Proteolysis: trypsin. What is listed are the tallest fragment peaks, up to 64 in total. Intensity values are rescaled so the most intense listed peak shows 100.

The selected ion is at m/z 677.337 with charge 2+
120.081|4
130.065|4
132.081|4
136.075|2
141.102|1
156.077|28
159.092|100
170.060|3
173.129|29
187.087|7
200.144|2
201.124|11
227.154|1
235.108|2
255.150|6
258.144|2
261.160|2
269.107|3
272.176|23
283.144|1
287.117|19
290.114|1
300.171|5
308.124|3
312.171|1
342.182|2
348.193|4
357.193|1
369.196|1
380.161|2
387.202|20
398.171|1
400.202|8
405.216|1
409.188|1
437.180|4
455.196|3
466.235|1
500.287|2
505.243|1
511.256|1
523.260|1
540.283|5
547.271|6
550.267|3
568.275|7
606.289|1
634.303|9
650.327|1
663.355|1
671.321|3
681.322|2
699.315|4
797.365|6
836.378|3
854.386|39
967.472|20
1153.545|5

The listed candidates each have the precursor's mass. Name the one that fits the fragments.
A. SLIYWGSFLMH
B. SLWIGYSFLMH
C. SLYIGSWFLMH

The peptide is SLWIGYSFLMH (B).

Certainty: confident
Assigned peaks: 156.077 (y1), 287.117 (y2), 400.202 (y3), 547.271 (y4), 634.303 (y5), 797.365 (y6), 854.386 (y7), 967.472 (y8), 1153.545 (y9), 201.124 (b2), 387.202 (b3), 500.287 (b4), 269.107 (y2-H2O), 836.378 (y7-H2O), 568.275 (y9-H2O++), 369.196 (b3-H2O), 173.129 (a2), 235.108 (SF internal), 261.160 (FL internal), 272.176 (LW-CO internal), 290.114 (GYS-H2O internal), 300.171 (LW internal), 308.124 (GYS internal), 348.193 (SFL internal), 357.193 (WIG internal), 380.161 (YSF-H2O internal), 398.171 (YSF internal), 455.196 (GYSF internal), 511.256 (YSFL internal), 120.081 (F immonium), 136.075 (Y immonium), 159.092 (W immonium)